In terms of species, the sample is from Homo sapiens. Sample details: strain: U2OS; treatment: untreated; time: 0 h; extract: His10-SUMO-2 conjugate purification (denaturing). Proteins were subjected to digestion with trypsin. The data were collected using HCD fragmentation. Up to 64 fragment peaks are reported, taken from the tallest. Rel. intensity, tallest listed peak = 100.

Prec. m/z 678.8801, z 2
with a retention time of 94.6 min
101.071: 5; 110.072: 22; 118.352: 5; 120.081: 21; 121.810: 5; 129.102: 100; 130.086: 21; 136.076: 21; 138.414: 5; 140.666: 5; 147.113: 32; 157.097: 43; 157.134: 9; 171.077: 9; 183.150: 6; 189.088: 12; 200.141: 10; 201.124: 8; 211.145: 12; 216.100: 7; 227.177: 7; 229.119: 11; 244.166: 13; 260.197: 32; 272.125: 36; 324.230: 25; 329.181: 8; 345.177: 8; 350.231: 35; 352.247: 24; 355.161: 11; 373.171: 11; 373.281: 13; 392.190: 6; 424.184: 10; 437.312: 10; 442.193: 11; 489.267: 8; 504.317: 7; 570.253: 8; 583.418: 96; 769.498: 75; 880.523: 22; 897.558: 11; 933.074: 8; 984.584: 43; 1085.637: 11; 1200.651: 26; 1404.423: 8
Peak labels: a1 at 129.102 | y5 at 583.418 | y6 at 769.498 | y8 at 984.584 | b1 at 157.097 | b2 at 272.125 | y1 at 147.113 | y2 at 260.197 | PLL internal at 324.230 | y7-17 at 880.523 | y1-17 at 130.086 | y3 at 373.281 | TS internal at 189.088 | PL internal at 211.145 | b3-18 at 355.161 | b4-18 at 442.193 | y7 at 897.558 | b3 at 373.171 | y9 at 1085.637 | PLLL internal at 437.312 | TS-18 internal at 171.077 | b5-18 at 570.253 | a3 at 345.177 | SQ internal at 216.100 | LL internal at 227.177 | PL-28 internal at 183.150 | Q immonium at 101.071
Interpretation: [+43.0058]-LDTSQWPLLLK (prob. 0.99)
Precursor mass error: +0.5 ppm
Backbone bonds with an ion: 9 of 10
From protein: H/ACA ribonucleoprotein complex subunit DKC1 (DKC1, O60832)
Residues: 47-57
Species: Homo sapiens
Neutral mass: 1355.746 Da
Order taken from the database: P7-L8